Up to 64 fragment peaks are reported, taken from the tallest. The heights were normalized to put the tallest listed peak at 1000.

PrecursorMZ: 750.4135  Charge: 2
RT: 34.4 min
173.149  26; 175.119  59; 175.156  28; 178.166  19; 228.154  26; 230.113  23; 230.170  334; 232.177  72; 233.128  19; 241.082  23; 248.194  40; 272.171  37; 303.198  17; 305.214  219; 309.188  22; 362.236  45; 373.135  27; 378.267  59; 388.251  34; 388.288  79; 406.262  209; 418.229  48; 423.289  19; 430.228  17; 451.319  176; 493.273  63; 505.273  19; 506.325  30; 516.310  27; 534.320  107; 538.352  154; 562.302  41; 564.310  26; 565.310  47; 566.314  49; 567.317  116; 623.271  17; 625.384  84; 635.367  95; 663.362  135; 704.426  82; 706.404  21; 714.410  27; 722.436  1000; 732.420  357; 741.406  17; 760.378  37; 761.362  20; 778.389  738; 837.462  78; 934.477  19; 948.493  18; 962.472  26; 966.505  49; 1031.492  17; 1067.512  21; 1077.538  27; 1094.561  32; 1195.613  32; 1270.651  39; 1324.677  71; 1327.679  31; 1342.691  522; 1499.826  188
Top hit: [+304.2071]-TQEDPSSK[+304.2071]
Estimated confidence: confident, 99%
Formula: C51[13C]14H108N12[15N]4O23; Monoisotopic mass: 1498.8124 Da; Precursor error: +0.0 ppm; Intensity explained: 60%; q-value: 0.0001; Protein: GDP-fucose transporter 1 (Slc35c1, Q8BLX4); Location: 347-354; Residues the ladder does not order: none
Interpreted peaks:
m/z 305.214: whole tag
m/z 373.135: QED internal
m/z 378.267: a1
m/z 406.262: b1
m/z 451.319: y1
m/z 506.325: a2
m/z 516.310: b2-H2O
m/z 534.320: b2
m/z 538.352: y2
m/z 625.384: y3
m/z 635.367: a3
m/z 663.362: b3
m/z 704.426: y4-H2O
m/z 722.436: y4
m/z 741.406: parent-H2O 2+
m/z 760.378: b4-H2O
m/z 761.362: b4-NH3
m/z 778.389: b4
m/z 837.462: y5
m/z 934.477: a6
m/z 948.493: y6-H2O
m/z 962.472: b6
m/z 966.505: y6
m/z 1031.492: b7-H2O
m/z 1077.538: y7-NH3
m/z 1094.561: y7
m/z 1499.826: parent

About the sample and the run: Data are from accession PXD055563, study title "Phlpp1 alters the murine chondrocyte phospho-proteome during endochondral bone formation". Sample species: Mus musculus. Experimental condition: material: chondrocytes; extract: total protein (unenriched); fraction: 07. Protease used: trypsin. Spectra were acquired on Orbitrap Fusion Lumos.